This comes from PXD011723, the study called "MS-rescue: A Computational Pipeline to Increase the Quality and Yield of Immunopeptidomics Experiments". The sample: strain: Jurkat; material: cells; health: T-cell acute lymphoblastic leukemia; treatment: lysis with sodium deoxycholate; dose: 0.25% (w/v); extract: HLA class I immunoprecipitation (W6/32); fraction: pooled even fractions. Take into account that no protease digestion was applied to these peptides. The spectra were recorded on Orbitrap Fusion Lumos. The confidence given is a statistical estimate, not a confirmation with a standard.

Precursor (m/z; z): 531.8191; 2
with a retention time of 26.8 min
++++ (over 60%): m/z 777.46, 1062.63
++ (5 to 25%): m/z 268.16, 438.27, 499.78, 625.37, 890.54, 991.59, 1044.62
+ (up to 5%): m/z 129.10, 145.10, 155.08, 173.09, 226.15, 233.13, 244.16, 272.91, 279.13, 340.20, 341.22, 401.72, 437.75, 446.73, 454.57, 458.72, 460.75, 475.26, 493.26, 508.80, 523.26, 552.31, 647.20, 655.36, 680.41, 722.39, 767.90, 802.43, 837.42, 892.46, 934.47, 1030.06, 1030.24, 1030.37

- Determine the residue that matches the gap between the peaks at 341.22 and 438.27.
  That is a gap of 97.05, so it matches proline (P) (residue mass 97.05).

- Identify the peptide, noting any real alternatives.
  ATLPKNPPPK, probability 99%

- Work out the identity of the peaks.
  1062.63: p | 777.46: y7 | 890.54: y8 | 438.27: y4 | 268.16: b3-H2O | 991.59: y9 | 625.37: b6 | 129.10: y1-H2O | 173.09: b2 | 680.41: y6 | 226.15: y2-H2O | 244.16: y2 | 552.31: y5 | 155.08: b2-H2O | 341.22: y3 | 340.20: PKN internal | 145.10: a2